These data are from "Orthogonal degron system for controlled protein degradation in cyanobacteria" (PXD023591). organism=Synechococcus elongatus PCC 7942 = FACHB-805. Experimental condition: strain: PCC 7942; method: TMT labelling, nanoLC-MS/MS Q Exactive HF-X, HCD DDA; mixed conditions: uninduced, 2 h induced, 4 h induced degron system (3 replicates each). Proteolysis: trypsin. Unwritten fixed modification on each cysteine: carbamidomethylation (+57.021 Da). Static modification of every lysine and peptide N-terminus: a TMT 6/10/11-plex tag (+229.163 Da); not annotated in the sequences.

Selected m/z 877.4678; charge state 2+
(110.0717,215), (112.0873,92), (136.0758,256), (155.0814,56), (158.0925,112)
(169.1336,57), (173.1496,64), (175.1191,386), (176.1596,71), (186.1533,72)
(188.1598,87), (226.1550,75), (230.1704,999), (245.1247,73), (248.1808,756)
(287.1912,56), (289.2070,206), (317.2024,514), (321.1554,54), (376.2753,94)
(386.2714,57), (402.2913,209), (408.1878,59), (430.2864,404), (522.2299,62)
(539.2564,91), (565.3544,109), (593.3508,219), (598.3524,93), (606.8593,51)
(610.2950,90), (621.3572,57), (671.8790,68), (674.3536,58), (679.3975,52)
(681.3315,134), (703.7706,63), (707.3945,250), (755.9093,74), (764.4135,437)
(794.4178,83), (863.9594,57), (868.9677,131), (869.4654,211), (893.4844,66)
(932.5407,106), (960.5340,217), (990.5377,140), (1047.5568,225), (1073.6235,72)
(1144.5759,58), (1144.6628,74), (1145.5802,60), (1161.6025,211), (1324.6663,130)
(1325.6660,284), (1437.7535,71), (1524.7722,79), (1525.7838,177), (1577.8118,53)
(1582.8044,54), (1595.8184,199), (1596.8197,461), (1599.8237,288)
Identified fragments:
175.1191,y1
539.2564,y5
610.2950,y6
681.3315,y7
794.4178,y8
893.4844,y9
990.5377,y10
1047.5568,y11
1161.6025,y12
1324.6663,y13
1437.7535,y14
317.2024,b1
430.2864,b2
593.3508,b3
707.3945,b4
764.4135,b5
960.5340,b7
1073.6235,b8
1144.6628,b9
158.0925,y1-NH3
245.1247,y2-NH3
408.1878,y3-NH3
522.2299,y5-NH3
1144.5759,y12-NH3
289.2070,a1
402.2913,a2
565.3544,a3
679.3975,a4
932.5407,a7
868.9677,prec-NH3++
155.0814,GP internal
112.0873,immonium R-NH3
136.0758,immonium Y
230.1704,intact tag
869.4654,prec-NH3++ M+1
1145.5802,y12-NH3 M+1
Peptide: SLYNGPVIAAGGYSR, probability 0.90
PTMs: only the fixed ones; Calculated mass: 1752.9362 Da; Mass error: -8.6 ppm; Matched intensity: 64%; Observed mass: 1752.921 Da; Stretches of unproven order: G11-S14